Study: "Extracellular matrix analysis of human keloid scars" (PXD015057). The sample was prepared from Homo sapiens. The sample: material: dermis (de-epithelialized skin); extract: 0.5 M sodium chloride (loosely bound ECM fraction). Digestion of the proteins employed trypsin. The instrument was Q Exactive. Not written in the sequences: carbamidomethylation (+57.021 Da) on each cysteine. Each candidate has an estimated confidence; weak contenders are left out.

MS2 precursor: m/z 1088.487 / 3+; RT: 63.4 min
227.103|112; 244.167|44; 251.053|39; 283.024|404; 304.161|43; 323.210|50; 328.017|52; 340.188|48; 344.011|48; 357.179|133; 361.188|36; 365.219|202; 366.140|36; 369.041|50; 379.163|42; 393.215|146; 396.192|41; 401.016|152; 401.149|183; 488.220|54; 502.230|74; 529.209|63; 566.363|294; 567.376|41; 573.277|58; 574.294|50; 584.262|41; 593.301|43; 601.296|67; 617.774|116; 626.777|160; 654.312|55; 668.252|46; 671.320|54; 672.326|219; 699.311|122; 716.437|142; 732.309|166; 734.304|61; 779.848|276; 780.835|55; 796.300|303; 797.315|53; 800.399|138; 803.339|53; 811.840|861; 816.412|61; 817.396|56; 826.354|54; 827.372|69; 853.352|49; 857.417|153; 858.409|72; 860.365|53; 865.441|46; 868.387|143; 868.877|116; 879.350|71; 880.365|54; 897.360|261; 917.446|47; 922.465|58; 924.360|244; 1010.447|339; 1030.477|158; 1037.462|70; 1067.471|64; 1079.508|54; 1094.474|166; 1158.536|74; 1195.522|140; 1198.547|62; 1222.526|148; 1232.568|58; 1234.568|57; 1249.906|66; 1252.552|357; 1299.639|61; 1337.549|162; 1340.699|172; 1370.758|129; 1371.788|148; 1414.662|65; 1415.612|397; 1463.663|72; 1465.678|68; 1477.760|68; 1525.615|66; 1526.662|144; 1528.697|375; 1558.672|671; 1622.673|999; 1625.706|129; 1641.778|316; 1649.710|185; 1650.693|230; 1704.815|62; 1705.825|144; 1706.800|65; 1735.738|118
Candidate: N(deam)HTYNTYIGQGYIIPGMDQGLQGACM(ox)GER at M+2
Conf.: 50%
Alternatives: NHTYN(deam)TYIGQGYIIPGMDQGLQGACM(ox)GER at M+2, probability 30%; NHTYNTYIGQ(deam)GYIIPGMDQGLQGACM(ox)GER at M+2, probability 10%; something else, probability 10%
Source protein: Peptidyl-prolyl cis-trans isomerase FKBP10 (FKBP10, Q96AY3) | Precursor neutral mass: 3262.439 Da (M+2 peak)
Annotation (first sequence): y2 at 304.161, y3 at 361.188, int(TYN) at 379.163, int(PGMD) at 401.149, int(PGMDQ) at 529.209, y5 at 668.252, b6 at 732.309, y7 at 796.300, y15-17^2+ at 803.339, y15^2+ at 811.840, y8-64 at 860.365, y16^2+ at 868.387, y8 at 924.360, y10-64 at 1030.477, y9 at 1037.462, y10 at 1094.474, y11-64 at 1158.536, y11 at 1222.526, y12 at 1337.549, y14 at 1525.615, b13 at 1526.662, y15-64 at 1558.672, y15 at 1622.673, y16 at 1735.738